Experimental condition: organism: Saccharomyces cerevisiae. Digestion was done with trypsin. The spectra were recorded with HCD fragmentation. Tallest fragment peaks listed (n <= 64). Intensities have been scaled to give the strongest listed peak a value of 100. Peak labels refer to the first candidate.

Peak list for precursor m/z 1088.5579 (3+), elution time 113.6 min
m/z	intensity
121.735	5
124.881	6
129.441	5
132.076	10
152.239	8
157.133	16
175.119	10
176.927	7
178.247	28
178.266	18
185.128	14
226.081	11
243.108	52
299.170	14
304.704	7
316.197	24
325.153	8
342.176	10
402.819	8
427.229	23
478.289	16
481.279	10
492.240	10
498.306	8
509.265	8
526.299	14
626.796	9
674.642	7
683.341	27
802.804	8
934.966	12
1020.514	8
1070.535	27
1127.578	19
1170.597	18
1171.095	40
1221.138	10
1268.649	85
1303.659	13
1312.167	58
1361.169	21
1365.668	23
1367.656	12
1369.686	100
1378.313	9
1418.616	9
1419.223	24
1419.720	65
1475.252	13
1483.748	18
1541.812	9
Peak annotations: {"175.119": "y1 +R", "478.289": "y3 +FR", "626.796": "y10^2", "1365.668": "y11 +I", "683.341": "y11^2", "934.966": "y16^2", "1070.535": "y19^2 +TAV", "1170.597": "y21^2 +SI", "1268.649": "y23^2 +PV", "1312.167": "y24^2 +S", "1369.686": "y25^2 +D", "1419.223": "y26^2 +V", "185.128": "b2 +AL", "299.170": "b3 +N", "427.229": "b4 +Q", "526.299": "b5 +V", "1303.659": "y24-NH3^2", "1361.169": "y25-NH3^2", "509.265": "b5-NH3", "157.133": "a2", "498.306": "a5", "243.108": "int(NQ)", "342.176": "int(NQV)", "1171.095": "y21^2+i", "1419.720": "y26^2+i"}
What it could be:
  ALNQVDSPVSITAVGFIADISNSLEEDFRR	0.90
Modified residues: none
Molecular formula: C142H227N39O49
Precursor error: +1.5 ppm
Intensity explained: 71%
Cleavages seen: 13 of 29
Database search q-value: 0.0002